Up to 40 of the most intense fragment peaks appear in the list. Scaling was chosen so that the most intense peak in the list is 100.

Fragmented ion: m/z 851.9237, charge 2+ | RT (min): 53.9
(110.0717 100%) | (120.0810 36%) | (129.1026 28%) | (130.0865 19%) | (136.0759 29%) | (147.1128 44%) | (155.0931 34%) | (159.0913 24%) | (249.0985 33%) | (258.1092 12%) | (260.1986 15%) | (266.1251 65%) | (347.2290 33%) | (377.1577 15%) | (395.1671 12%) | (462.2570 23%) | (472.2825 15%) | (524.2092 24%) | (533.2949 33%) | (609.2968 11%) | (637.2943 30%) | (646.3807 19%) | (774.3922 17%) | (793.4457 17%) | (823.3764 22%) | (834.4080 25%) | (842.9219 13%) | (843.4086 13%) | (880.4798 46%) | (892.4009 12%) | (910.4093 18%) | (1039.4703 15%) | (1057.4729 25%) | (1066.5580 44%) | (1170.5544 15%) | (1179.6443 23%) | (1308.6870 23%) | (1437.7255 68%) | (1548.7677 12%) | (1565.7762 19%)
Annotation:
147.1128 y1
260.1986 y2
347.2290 y3
462.2570 y4
533.2949 y5
646.3807 y6
793.4457 y7
880.4798 y8
1066.5580 y9
1179.6443 y10
1308.6870 y11
1437.7255 y12
1565.7762 y13
266.1251 b2
395.1671 b3
524.2092 b4
637.2943 b5
823.3764 b6
910.4093 b7
1057.4729 b8
1170.5544 b9
129.1026 y1-H2O
130.0865 y1-NH3
1548.7677 y13-NH3
774.3922 y13-H2O++
249.0985 b2-NH3
377.1577 b3-H2O
892.4009 b7-H2O
1039.4703 b8-H2O
609.2968 a5
842.9219 parent-H2O++
843.4086 parent-NH3++
258.1092 QE internal
110.0717 immonium H
120.0810 immonium F
159.0913 immonium W
Match: HQEELWSFIADSLK
Conf.: 99%
Other candidates: none
Modifications: none | Mass error: -2.0 ppm | Share of listed intensity explained: 91% | Bonds covered: 13 of 13 | Protein: Hexokinase-1 (HXK1, P04806) | Position in protein: 123-136 | Order taken from the database: none

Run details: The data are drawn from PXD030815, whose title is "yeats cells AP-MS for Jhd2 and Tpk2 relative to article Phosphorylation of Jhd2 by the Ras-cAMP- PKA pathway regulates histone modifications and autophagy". Sampled organism(s): Saccharomyces cerevisiae. The sample: material: affinity-purified protein complexes from cell lysate; medium: YPD rich medium; time: grown to OD600 1.0; extract: anti-FLAG or IgG bead affinity purification, on-bead trypsin digest. Proteins were digested with trypsin. Setup: Q Exactive HF, HCD.